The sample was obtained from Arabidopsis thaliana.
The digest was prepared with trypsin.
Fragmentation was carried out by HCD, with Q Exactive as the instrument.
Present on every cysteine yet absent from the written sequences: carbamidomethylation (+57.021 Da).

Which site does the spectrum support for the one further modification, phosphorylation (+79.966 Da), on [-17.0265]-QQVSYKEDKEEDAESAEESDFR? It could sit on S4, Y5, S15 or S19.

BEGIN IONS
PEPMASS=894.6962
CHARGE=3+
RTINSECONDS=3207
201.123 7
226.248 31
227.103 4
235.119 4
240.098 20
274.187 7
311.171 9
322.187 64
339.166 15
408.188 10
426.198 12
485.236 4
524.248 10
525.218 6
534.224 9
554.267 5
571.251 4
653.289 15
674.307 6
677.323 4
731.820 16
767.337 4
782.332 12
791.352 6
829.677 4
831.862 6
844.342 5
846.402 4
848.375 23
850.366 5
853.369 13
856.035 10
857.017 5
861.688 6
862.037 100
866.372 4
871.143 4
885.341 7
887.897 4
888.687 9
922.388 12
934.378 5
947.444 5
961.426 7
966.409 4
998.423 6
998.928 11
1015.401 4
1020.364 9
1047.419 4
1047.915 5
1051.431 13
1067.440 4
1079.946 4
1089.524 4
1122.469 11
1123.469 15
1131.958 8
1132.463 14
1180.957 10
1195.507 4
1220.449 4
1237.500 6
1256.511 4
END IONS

It is on S15, making the peptide [-17.0265]-QQVSYKEDKEEDAES[+79.9663]AEESDFR. Localization to S15 is in line with y5 at 653.289, y6 at 782.332 and y7 at 853.369; localization to S19 is not. On the basis of b12(2+) at 731.820, b8 at 961.426 and y8 at 1020.364, the site that fits is S15, not Y5. Take b4 at 426.198, b12(2+) at 731.820 and y8 at 1020.364: this evidence fits S15 and not S4.

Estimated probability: 99%
Assignments:
b2	240.098
a3	311.171
y2	322.187
b3	339.166
b4-H2O	408.188
b4	426.198
y4	524.248
b5-H2O	571.251
y5	653.289
b11(2+)	674.307
b12(2+)	731.820
b13(2+)	767.337
y6	782.332
b14(2+)	831.862
b7	846.402
y7	853.369
p-H3PO4(3+)	862.037
b15-H3PO4(2+)	866.372
p-H2O(3+)	888.687
y8-H3PO4	922.388
y16-H3PO4(2+)	934.378
b8	961.426
b17-H3PO4(2+)	966.409
y17-H3PO4(2+)	998.423
y17-H3PO4(2+) 13C	998.928
b17(2+)	1015.401
y8	1020.364
y17(2+)	1047.419
y17(2+) 13C	1047.915
y9-H3PO4	1051.431
b9	1089.524
y10-H3PO4	1122.469
y19-H3PO4(2+)	1123.469
b20-H3PO4(2+)	1131.958
b20-H3PO4(2+) 13C	1132.463
b20(2+)	1180.957
y10	1220.449
y11-H3PO4	1237.500